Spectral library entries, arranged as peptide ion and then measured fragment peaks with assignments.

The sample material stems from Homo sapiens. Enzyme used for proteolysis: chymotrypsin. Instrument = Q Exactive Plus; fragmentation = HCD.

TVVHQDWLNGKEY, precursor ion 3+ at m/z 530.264
[
101.071 (11) imm Q
110.072 (23) imm H
120.081 (10)
128.107 (6)
129.102 (64)
130.065 (30)
132.081 (7)
136.076 (20) imm Y
159.092 (44) imm W
165.055 (11)
166.061 (8)
173.129 (100) a2
182.081 (15) y1
186.124 (21) int. GK
187.144 (6)
188.071 (5)
195.112 (4)
196.108 (4)
201.123 (28) b2
210.025 (5)
220.108 (6)
237.135 (24) int. VH
247.108 (4)
265.125 (5)
266.125 (6) int. HQ
282.155 (10)
283.140 (27)
293.113 (18) y2-H2O
300.166 (15) int. NGK
302.954 (7)
315.166 (6) int. GKE
329.116 (5)
365.193 (8) int. VHQ
381.151 (10) int. HQD
396.224 (4)
411.201 (8)
412.182 (5)
419.714 (23)
429.209 (27) int. NGKE
433.709 (5) b7^2+
437.251 (8) b4
439.220 (10) y3
480.218 (15) int. VHQD
496.240 (18) y4
520.276 (4)
542.292 (8)
565.310 (6) b5
567.230 (5) int. HQDW
593.261 (7) y5-NH3
610.282 (38) y5
638.304 (6)
645.297 (7) y10^2+
666.302 (12)
680.335 (38) b6
695.339 (5)
723.365 (10) y6
730.417 (6)
737.356 (5)
779.382 (4)
822.428 (5)
838.418 (11) a7
848.403 (6) b7-H2O
850.438 (6)
866.415 (27) b7
]
Estimated confidence: 0.99

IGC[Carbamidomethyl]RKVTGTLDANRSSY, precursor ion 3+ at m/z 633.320
[
110.071 (20)
120.081 (9)
129.102 (24)
130.049 (7)
136.076 (14) imm Y
147.076 (16)
159.076 (9) int. TG
171.112 (9) b2
182.081 (17) y1
187.144 (13)
210.025 (14)
343.710 (17)
348.702 (15) b6-H2O^2+
357.212 (7)
357.707 (22) b6^2+
394.233 (6)
399.226 (7) b7-H2O^2+
408.232 (14) b7^2+
436.743 (9) b8^2+
473.264 (8)
478.259 (13) b9-H2O^2+
487.265 (17) b9^2+
487.761 (6)
520.809 (9)
529.810 (27)
534.802 (14) b10-H2O^2+
543.807 (13) b10^2+
566.956 (6)
572.963 (7)
578.965 (7)
592.312 (6) b11-H2O^2+
601.322 (24) b11^2+
615.344 (11) b5
621.317 (7)
621.643 (7)
623.832 (7)
624.330 (9)
626.283 (15) y5
627.319 (45) p-H2O^3+
628.336 (10)
628.591 (19)
674.842 (7)
675.092 (9)
697.326 (47) y6
702.365 (5)
709.356 (5)
714.405 (14) b6
812.351 (100) y7
859.435 (5)
860.434 (7)
864.420 (7) y15^2+
872.460 (7)
883.930 (6) y16-H2O^2+
884.419 (7) y16-NH3^2+
892.937 (28) y16^2+
893.928 (5)
908.300 (9)
925.433 (32) y8
955.501 (6)
973.522 (10) b9
1026.481 (10) y9
1083.503 (21) y10
1184.554 (12) y11
1185.535 (8)
]
Estimated confidence: 0.99

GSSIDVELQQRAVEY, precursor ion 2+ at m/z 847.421
[
110.072 (9)
120.081 (8)
129.102 (44)
136.076 (14) imm Y
155.118 (8)
171.113 (11) int. AV
173.128 (19) int. SI-CO
182.081 (26) y1
187.072 (9)
187.108 (11) int. DV-CO
196.072 (13)
201.123 (22) int. SI
214.082 (49) b3-H2O
215.103 (8) int. DV
229.118 (33) int. ID
232.093 (15) b3
239.150 (9)
240.133 (11)
242.149 (11) int. LQ
247.107 (26)
281.162 (11)
293.113 (91) y2-H2O
299.171 (22)
311.124 (9) y2
316.150 (22) int. SID
317.182 (16) a4
327.166 (27) b4-H2O
345.179 (8) b4
424.183 (10)
428.176 (9)
442.191 (20) b5-H2O
460.201 (21) b5
514.249 (11)
531.279 (8) a6
541.260 (16) b6-H2O
559.271 (12) b6
584.317 (9)
607.310 (13) b11^2+
637.330 (33) y5
670.305 (10) b7-H2O
712.377 (11)
726.390 (9)
748.356 (8) y6-NH3
765.386 (45) y6
825.458 (25)
833.944 (32)
837.928 (11)
838.427 (15)
893.446 (61) y7
940.480 (15)
954.498 (15)
1006.530 (77) y8
1039.549 (12)
1053.574 (10)
1118.537 (8) y9-NH3
1135.573 (100) y9
1168.603 (15)
1213.613 (15) b11
1234.642 (46) y10
1284.658 (19) b12
1332.647 (8) y11-NH3
1349.668 (83) y11
1355.724 (19) a13
1383.721 (38) b13
]
Estimated confidence: 0.99

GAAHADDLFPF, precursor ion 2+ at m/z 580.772
[
101.071 (2) a2
110.072 (8) imm H
120.081 (28) imm F
129.066 (1) b2
129.102 (7)
132.102 (2)
136.076 (2)
159.092 (3)
166.086 (11) y1
169.134 (1)
187.144 (3)
188.070 (4)
196.145 (1)
197.129 (2)
201.123 (1)
205.097 (2)
209.103 (3) int. AH
209.165 (3)
210.026 (2)
210.149 (2)
214.155 (1)
215.139 (5)
217.133 (3)
218.012 (1)
221.128 (2)
227.102 (1)
228.160 (2)
233.168 (1)
242.149 (1)
245.128 (1) y2-H2O
263.139 (100) y2
280.141 (2) int. AAH
281.113 (1)
309.167 (3) a4
328.223 (4)
336.228 (7)
337.161 (5) b4
337.212 (4)
355.224 (3)
408.199 (5) b5
410.205 (2) y3
435.332 (2)
439.156 (3) int. HADD
523.227 (3) b6
552.239 (2)
562.396 (7)
609.345 (2)
620.242 (3) b7-H2O
622.295 (2)
623.275 (1)
638.253 (12) b7
680.297 (1)
699.309 (1)
721.314 (3)
723.342 (7) a8
733.324 (3) b8-H2O
740.296 (1)
751.336 (22) b8
785.320 (2)
827.366 (4)
853.385 (2)
870.410 (8) a9
880.396 (3) b9-H2O
898.405 (18) b9
]
Estimated confidence: 0.99